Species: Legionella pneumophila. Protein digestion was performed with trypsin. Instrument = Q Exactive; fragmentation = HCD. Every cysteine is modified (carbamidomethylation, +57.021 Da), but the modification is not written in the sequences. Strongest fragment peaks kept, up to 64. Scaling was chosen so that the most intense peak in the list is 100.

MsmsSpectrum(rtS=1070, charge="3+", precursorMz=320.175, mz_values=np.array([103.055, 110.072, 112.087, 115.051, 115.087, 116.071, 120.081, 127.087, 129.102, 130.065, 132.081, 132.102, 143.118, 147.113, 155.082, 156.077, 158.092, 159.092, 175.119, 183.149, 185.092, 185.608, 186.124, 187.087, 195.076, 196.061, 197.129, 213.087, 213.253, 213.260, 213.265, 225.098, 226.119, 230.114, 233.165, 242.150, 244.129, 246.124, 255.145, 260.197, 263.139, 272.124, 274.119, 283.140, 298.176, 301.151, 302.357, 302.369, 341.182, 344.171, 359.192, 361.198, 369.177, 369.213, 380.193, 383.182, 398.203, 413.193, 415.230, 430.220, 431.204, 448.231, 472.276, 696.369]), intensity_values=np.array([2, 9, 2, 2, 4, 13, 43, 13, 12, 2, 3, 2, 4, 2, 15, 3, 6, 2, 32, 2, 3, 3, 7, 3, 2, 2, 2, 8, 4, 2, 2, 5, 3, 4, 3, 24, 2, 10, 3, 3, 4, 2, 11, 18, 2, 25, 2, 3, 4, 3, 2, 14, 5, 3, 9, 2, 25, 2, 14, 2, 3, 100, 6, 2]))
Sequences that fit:
#1 GKDPISWR, confident
PTMs: none | Chemical formula: C43H67N13O12 | Theoretical neutral mass: 957.5032 Da | Intensity explained: 54% | Bond coverage: 6 of 7 | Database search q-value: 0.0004 | Specificity: one end was not made by the enzyme | Order not shown by the fragments: G1-K2
Annotated peaks:
112.087  immonium R-NH3
158.092  y1-NH3
159.092  immonium W
175.119  y1
185.092  DP-CO internal
186.124  b2
213.087  DP internal
244.129  KD internal
246.124  SW-CO internal
274.119  SW internal
283.140  b3-H2O
298.176  PIS internal
301.151  b3
341.182  KDP internal
344.171  y2-NH3
361.198  y2
380.193  b4-H2O
398.203  b4
430.220  y3-H2O
431.204  y3-NH3
448.231  y3